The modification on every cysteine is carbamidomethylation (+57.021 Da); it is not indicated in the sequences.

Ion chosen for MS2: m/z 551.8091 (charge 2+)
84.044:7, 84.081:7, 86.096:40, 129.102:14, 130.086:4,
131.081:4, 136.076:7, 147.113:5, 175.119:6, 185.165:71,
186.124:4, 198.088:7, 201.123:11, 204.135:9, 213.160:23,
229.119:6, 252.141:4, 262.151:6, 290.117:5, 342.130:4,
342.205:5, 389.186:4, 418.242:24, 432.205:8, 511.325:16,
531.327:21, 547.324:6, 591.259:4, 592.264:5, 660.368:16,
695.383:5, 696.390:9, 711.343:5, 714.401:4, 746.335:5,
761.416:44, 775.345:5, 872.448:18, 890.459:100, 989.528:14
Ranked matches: {"IVETEIGVSR": "99%"}
Mods: none
Elemental formula: C47H83N13O17
Theoretical neutral mass: 1101.6030 Da
Error: +0.6 ppm
Matched intensity: 73%
Backbone bonds with an ion: 8 of 9
Precursor neutral mass: 1101.604 Da
Residues the ladder does not order: G7-V8
Annotation: 84.044 -> Imm-E-18, 86.096 -> Imm-L/I, 175.119 -> y1, 185.165 -> a2, 201.123 -> internal VE-28, 213.160 -> b2, 229.119 -> internal VE, 262.151 -> y2, 342.205 -> b3, 418.242 -> y4, 531.327 -> y5, 660.368 -> y6, 761.416 -> y7, 872.448 -> y8-18, 890.459 -> y8, 989.528 -> y9

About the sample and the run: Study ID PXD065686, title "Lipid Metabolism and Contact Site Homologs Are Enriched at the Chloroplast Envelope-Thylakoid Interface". Derived from Lathyrus oleraceus. The sample: material: chloroplast membrane fraction; extract: sucrose gradient membrane fraction, in-gel tryptic digest. The proteins had been digested by trypsin. Data acquired on Orbitrap Eclipse.